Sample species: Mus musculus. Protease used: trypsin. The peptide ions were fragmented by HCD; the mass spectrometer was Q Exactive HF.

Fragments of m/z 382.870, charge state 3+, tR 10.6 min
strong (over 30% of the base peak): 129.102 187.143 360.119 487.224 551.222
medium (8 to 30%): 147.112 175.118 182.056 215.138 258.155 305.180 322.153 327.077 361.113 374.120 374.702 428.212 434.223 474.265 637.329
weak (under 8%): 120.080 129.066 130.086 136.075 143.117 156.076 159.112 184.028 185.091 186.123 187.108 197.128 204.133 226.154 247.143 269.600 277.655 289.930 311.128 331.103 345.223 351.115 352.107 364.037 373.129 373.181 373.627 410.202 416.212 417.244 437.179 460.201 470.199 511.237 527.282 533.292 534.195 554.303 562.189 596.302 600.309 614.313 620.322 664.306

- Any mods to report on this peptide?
  No modification to report.

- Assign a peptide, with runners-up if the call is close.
  1. KPDSVSVETGK - firm, 99%

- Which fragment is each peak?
  129.102 is y1-H2O | 434.223 is y4 | 305.180 is y3 | 147.112 is y1 | 428.212 is b4 | 204.133 is y2 | 527.282 is b5 | 416.212 is y4-H2O | 620.322 is y6 | 614.313 is b6 | 130.086 is y1-NH3 | 226.154 is b2 | 187.108 is y2-NH3 | 533.292 is y5 | 596.302 is b6-H2O | 410.202 is b4-H2O | 186.123 is y2-H2O

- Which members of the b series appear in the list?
  b2, b4, b5 and b6.

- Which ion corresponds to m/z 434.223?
  The signal at m/z 434.223 corresponds to y4, namely the last 4 residues (ETGK), charge 1+.